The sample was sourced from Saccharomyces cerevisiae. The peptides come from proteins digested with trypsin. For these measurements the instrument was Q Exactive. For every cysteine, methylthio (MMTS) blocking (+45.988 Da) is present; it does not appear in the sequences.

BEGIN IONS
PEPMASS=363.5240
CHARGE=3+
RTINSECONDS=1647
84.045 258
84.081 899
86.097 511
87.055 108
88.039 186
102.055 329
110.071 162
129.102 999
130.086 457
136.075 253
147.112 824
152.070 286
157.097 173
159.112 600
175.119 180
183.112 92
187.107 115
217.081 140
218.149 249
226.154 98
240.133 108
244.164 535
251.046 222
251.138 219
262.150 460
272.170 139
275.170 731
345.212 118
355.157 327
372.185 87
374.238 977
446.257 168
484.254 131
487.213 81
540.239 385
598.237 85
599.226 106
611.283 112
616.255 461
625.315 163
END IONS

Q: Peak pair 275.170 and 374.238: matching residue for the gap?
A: Observed difference: 99.068. Matching residue: valine (V). Residue mass: 99.068.

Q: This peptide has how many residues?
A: Residues: 10.

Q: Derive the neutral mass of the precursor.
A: That works out to 1087.550 Da: (m/z − 1.00728) × 3.

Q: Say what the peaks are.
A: 147.112 -> y1 +K, 218.149 -> y2 +A, 275.170 -> y3 +G, 374.238 -> y4 +V, 487.213 -> b4, 616.255 -> b5 +E, 129.102 -> y1-H2O, 130.086 -> y1-NH3, 355.157 -> b3-H2O, 599.226 -> b5-NH3, 88.039 -> a1, 217.081 -> a2, 372.185 -> int EKN, 84.045 -> imm. E-H2O, 84.081 -> imm. K-NH3, 87.055 -> imm. N, 102.055 -> imm. E

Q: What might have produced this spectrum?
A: DEKNEVVGAK (prob. 0.99)